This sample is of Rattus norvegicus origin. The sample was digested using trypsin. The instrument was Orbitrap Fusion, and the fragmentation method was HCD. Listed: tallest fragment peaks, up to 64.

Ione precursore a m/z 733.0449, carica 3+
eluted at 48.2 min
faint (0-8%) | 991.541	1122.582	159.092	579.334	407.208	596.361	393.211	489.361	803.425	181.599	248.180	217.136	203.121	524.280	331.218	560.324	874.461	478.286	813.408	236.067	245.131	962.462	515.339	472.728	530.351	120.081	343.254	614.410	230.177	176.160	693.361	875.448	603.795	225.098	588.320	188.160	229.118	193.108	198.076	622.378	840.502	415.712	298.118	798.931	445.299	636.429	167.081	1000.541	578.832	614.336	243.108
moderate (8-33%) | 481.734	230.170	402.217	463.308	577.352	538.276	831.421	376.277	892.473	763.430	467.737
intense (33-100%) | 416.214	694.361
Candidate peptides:
1. (+229.16)-TFTDHMLMVEWNSK(+229.16) (firm, 99%)
Molecular formula: C93[13C]8H155N21[15N]2O27S2
Monoisotopic mass: 2196.1113 Da
Matched intensity: 80%
Protein match: Branched-chain-amino-acid aminotransferase, mitochondrial (Bcat2, O35854)
Position in protein: 60-73
Organism: Rattus norvegicus
Neutral mass: 2196.113 Da
Residues whose order the peaks leave open: none
Annotation: 120.081 imm. F, 159.092 imm. W, 217.136 internal ML-28, 229.118 internal VE, 230.170 whole tag, 245.131 internal ML, 331.218 b1, 376.277 y1, 407.208 b5-18^2, 416.214 b5^2, 445.299 y2-18, 463.308 y2, 472.728 b6-18^2, 478.286 b2, 481.734 b6^2, 538.276 b7^2, 560.324 y3-17, 577.352 y3, 579.334 b3, 603.795 b8^2, 694.361 b4, 763.430 y4, 803.425 a5, 813.408 b5-18, 831.421 b5, 874.461 y5-18, 875.448 y5-17, 892.473 y5, 962.462 b6, 991.541 y6, 1122.582 y7